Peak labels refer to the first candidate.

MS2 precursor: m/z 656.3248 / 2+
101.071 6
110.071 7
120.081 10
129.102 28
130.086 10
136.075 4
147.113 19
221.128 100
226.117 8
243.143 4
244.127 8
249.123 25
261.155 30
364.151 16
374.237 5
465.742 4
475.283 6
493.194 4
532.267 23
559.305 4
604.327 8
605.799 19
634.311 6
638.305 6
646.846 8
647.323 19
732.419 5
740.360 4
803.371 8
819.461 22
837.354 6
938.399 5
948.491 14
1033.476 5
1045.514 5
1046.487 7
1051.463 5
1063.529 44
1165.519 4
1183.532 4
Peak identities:
immonium F 120.081
y(1)-H2O 129.102
y(1)-NH3 130.086
y(1) 147.113
a(2) 221.128
y(2)-H2O 243.143
y(2)-NH3 244.127
b(2) 249.123
y(2) 261.155
b(3) 364.151
y(3) 374.237
y(8)-H2O^2 465.742
y(4) 475.283
b(4) 493.194
y(9)^2 532.267
y(5) 604.327
y(10)^2 605.799
precursor-H2O^2 647.323
y(6) 732.419
y(7) 819.461
b(7) 837.354
b(8) 938.399
y(8) 948.491
b(9)-H2O 1033.476
y(9)-H2O 1045.514
y(9)-NH3 1046.487
y(9) 1063.529
b(10) 1165.519
First choice: TFDESKETINK (0.99)
Modifications: none
Mass error: -0.3 ppm
Order not fixed by the main ion series: none

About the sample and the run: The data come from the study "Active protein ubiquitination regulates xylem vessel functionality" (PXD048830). Organism of origin: Arabidopsis thaliana. Sample details: material: seedling; treatment: dexamethasone (DEX); dose: 10 uM; time: 6 h; medium: Murashige and Skoog medium; extract: ubiquitin remnant (K-ε-GG) peptide immunoprecipitation. Enzyme: trypsin. MS instrument: Q Exactive Plus | fragmentation: HCD.